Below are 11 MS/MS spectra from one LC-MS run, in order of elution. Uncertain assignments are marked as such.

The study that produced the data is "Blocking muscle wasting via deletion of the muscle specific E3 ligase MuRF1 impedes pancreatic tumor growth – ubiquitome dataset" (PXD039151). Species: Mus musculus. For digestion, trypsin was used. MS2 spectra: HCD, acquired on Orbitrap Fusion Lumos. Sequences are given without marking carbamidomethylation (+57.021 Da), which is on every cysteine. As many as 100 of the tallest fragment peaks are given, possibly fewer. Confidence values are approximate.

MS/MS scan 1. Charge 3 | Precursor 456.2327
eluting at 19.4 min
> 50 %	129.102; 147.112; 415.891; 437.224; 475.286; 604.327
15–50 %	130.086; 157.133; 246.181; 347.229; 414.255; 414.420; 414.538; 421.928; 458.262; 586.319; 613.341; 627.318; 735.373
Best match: M(ox)K(gg)KNMEQTVK
Reliability: 50%
Other possibilities: M(ox)KK(gg)NMEQTVK [45%]
Precursor neutral mass: 1365.676 Da
Interpreted peaks (top candidate):
129.102 y1-18
130.086 y1-17
147.112 y1
246.181 y2
347.229 y3
458.262 y4-17
475.286 y4
586.319 y5-18
604.327 y5
735.373 y6

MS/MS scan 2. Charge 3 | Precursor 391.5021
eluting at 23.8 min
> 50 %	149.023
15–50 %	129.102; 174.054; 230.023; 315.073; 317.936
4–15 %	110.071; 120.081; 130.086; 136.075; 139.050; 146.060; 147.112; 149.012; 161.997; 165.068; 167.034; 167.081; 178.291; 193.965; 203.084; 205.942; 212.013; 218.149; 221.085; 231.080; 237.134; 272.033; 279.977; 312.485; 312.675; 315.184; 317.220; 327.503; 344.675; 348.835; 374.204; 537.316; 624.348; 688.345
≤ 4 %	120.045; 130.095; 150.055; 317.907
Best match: none found
Precursor neutral mass: 1171.484 Da

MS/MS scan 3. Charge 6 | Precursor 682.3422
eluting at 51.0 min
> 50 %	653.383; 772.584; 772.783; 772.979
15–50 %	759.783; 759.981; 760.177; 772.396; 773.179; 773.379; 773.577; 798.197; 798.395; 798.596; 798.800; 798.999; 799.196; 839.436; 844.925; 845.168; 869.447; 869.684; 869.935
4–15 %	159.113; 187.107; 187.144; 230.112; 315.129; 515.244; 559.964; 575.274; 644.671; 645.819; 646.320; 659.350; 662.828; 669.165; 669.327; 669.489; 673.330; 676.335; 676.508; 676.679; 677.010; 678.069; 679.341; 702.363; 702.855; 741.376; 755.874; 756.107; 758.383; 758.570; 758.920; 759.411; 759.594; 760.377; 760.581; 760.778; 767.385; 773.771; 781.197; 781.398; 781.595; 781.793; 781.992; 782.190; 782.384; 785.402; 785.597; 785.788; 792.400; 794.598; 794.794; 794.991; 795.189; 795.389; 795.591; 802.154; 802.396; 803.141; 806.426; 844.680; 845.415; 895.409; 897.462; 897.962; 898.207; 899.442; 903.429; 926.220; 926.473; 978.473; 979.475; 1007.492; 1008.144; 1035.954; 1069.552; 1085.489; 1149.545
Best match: no peptide assigned
Precursor neutral mass: 4088.010 Da

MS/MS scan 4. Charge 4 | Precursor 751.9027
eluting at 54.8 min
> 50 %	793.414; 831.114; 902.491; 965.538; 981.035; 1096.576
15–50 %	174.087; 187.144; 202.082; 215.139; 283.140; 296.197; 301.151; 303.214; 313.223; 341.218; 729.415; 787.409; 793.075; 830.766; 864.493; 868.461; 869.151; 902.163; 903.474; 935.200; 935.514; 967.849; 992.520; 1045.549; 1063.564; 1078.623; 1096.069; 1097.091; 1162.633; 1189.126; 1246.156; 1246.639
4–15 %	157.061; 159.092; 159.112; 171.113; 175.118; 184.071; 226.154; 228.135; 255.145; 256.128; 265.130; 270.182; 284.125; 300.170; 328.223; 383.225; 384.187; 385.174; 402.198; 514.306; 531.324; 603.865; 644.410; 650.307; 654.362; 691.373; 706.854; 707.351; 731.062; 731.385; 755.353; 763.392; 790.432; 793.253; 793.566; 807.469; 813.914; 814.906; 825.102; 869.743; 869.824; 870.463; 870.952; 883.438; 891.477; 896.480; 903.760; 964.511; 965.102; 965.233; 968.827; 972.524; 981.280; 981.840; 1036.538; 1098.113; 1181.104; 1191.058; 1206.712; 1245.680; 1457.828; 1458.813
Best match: NSVTLIWTEPKYDGGHKLTGYIVEKR
Reliability: 99%
Chemical formula: C137H214N36O40
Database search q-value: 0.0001
Species: Mus musculus
Precursor neutral mass: 3003.582 Da
Order not fixed by the main ion series: N1-S2, P10-K11, Y12-D13, G14-H16, V23-E24
Interpreted peaks:
159.092 imm W
174.087 a2
175.118 y1
184.071 b2-18
187.144 int(TL-28)
202.082 b2
215.139 int(TL)
226.154 int(PK)
283.140 b3-18
284.125 b3-17
300.170 int(IW)
301.151 b3
303.214 y2
328.223 int(TLI)
384.187 b4-18
385.174 b4-17
402.198 b4
514.306 y4-17
531.324 y4
603.865 y10(2+)
644.410 y5
654.362 y17(3+)
729.415 y13(2+)
731.062 y19(3+)
790.432 y6-17
793.075 y20(3+)
793.414 y20(3+)+i
807.469 y6
830.766 y21(3+)
864.493 y7
868.461 y15(2+)
902.163 y23(3+)
902.491 y23(3+)+i
965.538 y8
972.524 y17-17(2+)
981.035 y17(2+)
1036.538 y18-18(2+)
1045.549 y18(2+)
1078.623 y9
1096.069 y19(2+)
1096.576 y19(2+)+i
1181.104 b21(2+)
1189.126 y20(2+)
1206.712 y10
1245.680 y21(2+)
1457.828 y13
Apparently also in the isolation window: AVGIVATTGVSTEIGK [z=2] - b2 171.113, b3 228.135, b4 341.218, y9 891.477, y10 992.520, y11 1063.564, y12 1162.633

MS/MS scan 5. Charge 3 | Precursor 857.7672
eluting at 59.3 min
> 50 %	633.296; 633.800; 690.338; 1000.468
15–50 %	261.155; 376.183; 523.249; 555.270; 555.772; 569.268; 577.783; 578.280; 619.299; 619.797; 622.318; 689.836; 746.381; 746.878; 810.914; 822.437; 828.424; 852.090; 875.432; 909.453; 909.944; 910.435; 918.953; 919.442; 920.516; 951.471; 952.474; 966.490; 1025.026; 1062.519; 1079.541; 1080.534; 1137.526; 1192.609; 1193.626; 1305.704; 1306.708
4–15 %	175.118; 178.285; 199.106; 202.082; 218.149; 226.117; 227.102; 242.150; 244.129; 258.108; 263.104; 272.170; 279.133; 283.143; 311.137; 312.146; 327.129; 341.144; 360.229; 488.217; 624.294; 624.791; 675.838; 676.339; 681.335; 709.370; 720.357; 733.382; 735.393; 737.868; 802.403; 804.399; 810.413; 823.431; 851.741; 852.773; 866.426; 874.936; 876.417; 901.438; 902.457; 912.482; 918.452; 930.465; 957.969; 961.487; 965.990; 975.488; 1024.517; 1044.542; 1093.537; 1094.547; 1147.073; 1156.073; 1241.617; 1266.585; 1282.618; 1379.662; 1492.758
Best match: unidentified
Precursor neutral mass: 2570.280 Da
Some peaks fit a peptide that may have been co-isolated: SNIDRLEGDHQLLQESLVFDNK [z=3] - b2 202.082, y2 261.155, y3 376.183, y4 523.249, y5 622.318, y7 822.437, b7 828.424, b9 1000.468, y9 1079.541, b10 1137.526, y11 1305.704

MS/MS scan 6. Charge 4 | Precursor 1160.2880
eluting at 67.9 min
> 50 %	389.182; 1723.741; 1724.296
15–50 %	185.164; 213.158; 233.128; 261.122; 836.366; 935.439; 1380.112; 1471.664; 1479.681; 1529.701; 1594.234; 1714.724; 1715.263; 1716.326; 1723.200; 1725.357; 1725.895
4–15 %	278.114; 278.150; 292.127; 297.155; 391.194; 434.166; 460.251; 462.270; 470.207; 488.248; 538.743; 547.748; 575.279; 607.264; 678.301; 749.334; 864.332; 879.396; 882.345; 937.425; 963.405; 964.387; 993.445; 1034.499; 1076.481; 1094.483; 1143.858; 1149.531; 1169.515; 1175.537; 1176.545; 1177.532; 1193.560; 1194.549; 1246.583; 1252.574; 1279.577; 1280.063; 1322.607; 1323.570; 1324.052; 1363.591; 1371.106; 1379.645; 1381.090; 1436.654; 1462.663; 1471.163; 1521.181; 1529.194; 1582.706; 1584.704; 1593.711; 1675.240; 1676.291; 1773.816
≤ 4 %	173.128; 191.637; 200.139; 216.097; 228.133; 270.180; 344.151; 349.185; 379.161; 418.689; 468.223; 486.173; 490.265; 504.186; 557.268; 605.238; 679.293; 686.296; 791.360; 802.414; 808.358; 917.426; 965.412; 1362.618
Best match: no peptide assigned
Precursor neutral mass: 4637.123 Da

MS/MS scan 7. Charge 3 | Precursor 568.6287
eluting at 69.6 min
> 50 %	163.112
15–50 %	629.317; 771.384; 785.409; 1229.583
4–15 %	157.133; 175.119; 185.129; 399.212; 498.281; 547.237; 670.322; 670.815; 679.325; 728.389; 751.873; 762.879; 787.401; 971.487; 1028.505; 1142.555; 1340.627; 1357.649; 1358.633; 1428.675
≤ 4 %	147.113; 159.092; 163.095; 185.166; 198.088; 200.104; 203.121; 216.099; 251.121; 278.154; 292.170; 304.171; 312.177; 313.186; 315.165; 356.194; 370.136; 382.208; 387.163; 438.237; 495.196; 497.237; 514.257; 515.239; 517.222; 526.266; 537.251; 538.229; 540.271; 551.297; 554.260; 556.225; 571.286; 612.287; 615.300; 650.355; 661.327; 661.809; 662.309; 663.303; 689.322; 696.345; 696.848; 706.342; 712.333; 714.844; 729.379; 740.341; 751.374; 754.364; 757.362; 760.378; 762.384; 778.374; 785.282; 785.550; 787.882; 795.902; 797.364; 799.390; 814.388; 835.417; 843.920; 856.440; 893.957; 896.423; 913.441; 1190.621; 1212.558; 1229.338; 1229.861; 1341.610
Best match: unassigned
Precursor neutral mass: 1702.864 Da

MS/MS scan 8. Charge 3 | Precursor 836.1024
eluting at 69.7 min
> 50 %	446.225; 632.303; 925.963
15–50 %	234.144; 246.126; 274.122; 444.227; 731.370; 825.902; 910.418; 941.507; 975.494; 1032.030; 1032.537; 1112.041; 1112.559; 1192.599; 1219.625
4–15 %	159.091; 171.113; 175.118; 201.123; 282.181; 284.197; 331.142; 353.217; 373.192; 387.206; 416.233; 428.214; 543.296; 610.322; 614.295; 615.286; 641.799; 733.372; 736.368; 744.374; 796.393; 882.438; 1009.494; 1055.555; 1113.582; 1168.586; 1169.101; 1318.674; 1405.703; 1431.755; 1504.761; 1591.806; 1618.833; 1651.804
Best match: GIICLVSIYGTHHNPIVWPDSK
Reliability: 99%
Chemical formula: C115H176N30O31S
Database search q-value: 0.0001
Species: Mus musculus
Precursor neutral mass: 2505.285 Da
Order not fixed by the main ion series: G1-I2, G10-H12, P15-I16, P19-D20, S21-K22
Interpreted peaks:
159.091 imm W
171.113 b2
201.123 int(SI)
234.144 y2
246.126 int(IC-28)
274.122 int(IC)
284.197 b3
373.192 int(CLV)
387.206 int(IIC)
416.233 a4
428.214 y4-18
444.227 b4
446.225 y4
614.295 y5-18
632.303 y5
731.370 y6
744.374 y13(2+)
825.902 y14(2+)
882.438 y15(2+)
925.963 y16(2+)
941.507 y8
975.494 y17(2+)
1032.030 y18(2+)
1032.537 y18(2+)+i
1055.555 y9
1112.041 y19(2+)
1168.586 y20(2+)
1192.599 y10

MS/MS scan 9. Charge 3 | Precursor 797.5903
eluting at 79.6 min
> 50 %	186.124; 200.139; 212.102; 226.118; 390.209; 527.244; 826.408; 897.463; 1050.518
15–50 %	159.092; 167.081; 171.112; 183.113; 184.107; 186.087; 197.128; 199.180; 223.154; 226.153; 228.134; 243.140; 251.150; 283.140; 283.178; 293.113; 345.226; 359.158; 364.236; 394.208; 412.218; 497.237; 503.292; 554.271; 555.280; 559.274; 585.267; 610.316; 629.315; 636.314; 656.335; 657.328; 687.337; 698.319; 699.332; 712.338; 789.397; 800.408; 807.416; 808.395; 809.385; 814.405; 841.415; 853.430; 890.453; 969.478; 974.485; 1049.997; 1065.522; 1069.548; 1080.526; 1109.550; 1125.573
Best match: unidentified
Precursor neutral mass: 2389.749 Da

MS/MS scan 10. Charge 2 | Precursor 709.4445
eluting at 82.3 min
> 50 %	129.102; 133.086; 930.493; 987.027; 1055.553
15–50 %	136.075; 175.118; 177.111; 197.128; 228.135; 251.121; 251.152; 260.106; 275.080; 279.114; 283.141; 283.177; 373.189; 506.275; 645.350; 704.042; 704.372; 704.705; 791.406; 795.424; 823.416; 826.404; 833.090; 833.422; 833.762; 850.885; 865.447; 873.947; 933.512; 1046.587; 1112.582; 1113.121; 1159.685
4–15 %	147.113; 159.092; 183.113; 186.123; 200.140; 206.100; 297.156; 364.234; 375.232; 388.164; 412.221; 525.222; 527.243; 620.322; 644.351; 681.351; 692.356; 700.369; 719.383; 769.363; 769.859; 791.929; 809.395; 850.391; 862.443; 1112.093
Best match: not identified
Precursor neutral mass: 1416.874 Da

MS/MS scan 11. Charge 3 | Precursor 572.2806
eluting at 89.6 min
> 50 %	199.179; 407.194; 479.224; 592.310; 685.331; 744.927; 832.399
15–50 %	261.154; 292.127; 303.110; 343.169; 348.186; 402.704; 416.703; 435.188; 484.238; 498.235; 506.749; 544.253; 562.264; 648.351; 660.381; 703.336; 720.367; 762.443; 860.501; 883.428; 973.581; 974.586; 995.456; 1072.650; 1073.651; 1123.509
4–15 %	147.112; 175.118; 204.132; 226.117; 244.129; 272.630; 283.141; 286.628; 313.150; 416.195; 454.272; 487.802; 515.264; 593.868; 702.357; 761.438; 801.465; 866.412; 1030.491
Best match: RSLEFSYEDDKPTK
Reliability: 45%
Other possibilities: another sequence or form [55%]
Precursor neutral mass: 1713.820 Da
Interpreted peaks:
147.112 y1
416.703 y7(2+)
498.235 y8(2+)
702.357 b6-18
703.336 b6-17
720.367 b6
832.399 y7
883.428 b7
995.456 y8
Apparently also in the isolation window: LLGNMIVIVLGHHLGK [z=3] - y2 204.132, y4 454.272, y6 648.351, y7 761.438, y8 860.501, y10 1072.650